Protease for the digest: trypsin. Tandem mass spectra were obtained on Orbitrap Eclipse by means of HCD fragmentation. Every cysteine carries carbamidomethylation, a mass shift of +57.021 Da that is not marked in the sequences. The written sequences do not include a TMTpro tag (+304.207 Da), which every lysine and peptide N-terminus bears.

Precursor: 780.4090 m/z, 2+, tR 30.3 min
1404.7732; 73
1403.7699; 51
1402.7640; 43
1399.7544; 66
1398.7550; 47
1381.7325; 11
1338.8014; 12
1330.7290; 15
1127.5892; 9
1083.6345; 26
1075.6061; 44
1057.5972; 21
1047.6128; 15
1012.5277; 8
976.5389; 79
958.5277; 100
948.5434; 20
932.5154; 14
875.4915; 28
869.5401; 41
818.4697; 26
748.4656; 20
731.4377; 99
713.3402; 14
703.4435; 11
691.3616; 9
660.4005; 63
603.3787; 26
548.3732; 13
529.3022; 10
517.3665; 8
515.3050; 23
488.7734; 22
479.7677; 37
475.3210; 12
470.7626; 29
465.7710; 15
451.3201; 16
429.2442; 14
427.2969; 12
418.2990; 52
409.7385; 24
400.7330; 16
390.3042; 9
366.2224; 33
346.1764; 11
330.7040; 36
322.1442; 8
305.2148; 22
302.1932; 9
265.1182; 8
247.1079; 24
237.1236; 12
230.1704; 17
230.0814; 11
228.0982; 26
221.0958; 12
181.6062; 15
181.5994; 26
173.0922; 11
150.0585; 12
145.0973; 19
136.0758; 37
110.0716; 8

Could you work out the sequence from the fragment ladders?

Taking the precursor at m/z 780.4090 with its charge of 2+, we get a neutral mass of 1558.803 Da.

y ions, from the C-terminus, starting at water plus a proton (19.018):
y1 150.0585: +131.0407 = M
y2 221.0958: +71.0373 = A
y3 322.1442: +101.0484 = T
Between the last y ion and the whole peptide (MH+): 1237.67 = residues not identified by this step

b ladder (N-terminus first), start = proton (1.007):
b1 418.2990: +417.2917 = L/I with the terminal +304.21
b2 475.3210: +57.0220 = G
b3 603.3787: +128.0577 = Q
b4 660.4005: +57.0218 = G
b5 731.4377: +71.0372 = A
b6 818.4697: +87.0320 = S
b7 875.4915: +57.0218 = G
b8 976.5389: +101.0474 = T
b9 1075.6061: +99.0672 = V

Given the precursor mass, the b ion at 1075.6061 and the y ion at 322.1442 break bonds that are 163.07 apart: Y

The matching sequence is IGQGASGTVYTAM, which has a calculated mass of 1558.799 Da. These steps cannot tell L from I.

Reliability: very high
Peak labels: 150.06 y1; 221.10 y2; 322.14 y3; 418.30 b1; 475.32 b2; 603.38 b3; 660.40 b4; 731.44 b5; 818.47 b6; 875.49 b7; 976.54 b8; 1075.61 b9; 958.53 b8-H2O; 1057.60 b9-H2O; 390.30 a1; 703.44 a5; 948.54 a8; 1047.61 a9; 136.08 Y immonium; 305.21 intact tag